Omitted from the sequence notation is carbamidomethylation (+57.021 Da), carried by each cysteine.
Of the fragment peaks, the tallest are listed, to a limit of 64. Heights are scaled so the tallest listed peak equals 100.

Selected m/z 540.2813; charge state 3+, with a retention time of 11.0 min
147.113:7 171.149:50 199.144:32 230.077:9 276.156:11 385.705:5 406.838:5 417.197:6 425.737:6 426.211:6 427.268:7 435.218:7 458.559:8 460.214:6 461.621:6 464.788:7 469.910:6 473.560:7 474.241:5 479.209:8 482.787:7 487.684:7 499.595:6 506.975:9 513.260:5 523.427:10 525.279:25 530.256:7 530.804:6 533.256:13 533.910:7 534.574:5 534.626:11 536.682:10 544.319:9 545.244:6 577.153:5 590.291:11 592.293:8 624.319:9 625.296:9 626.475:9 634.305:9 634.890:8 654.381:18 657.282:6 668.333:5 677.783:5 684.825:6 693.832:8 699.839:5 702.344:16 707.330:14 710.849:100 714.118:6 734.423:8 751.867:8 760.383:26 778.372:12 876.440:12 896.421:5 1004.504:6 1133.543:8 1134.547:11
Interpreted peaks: 147.113 y1 +K; 276.156 y2 +E; 533.256 y5 +EGA; 634.305 y6 +T; 876.440 y7 +K[GG]; 1004.504 y8 +Q; 1133.543 y9 +E; 710.849 y12++ +SSI; 760.383 y13++ +V; 199.144 b2 +VV; 751.867 y13-NH3++; 171.149 a2; 417.197 internal-SSIE; 530.256 internal-K[GG]TEG; 1134.547 y9 isotope
Likeliest peptide: VVSSIEQK[GG]TEGAEK [near certain]
Modified residues: a diglycine remnant of ubiquitin on K8
Calculated monoisotopic mass: 1617.8210 Da
Mass error: +0.7 ppm
Intensity explained: 44%
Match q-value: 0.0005
Organism: Homo sapiens
Order not shown by the fragments: S3-I5, E10-A12

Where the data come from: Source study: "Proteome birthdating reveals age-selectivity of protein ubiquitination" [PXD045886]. The sample under study is from Homo sapiens. Recorded for this sample: treatment: vehicle (DMSO). Protease used: trypsin. The measurements used Orbitrap Fusion Lumos as the mass spectrometer and HCD for fragmentation.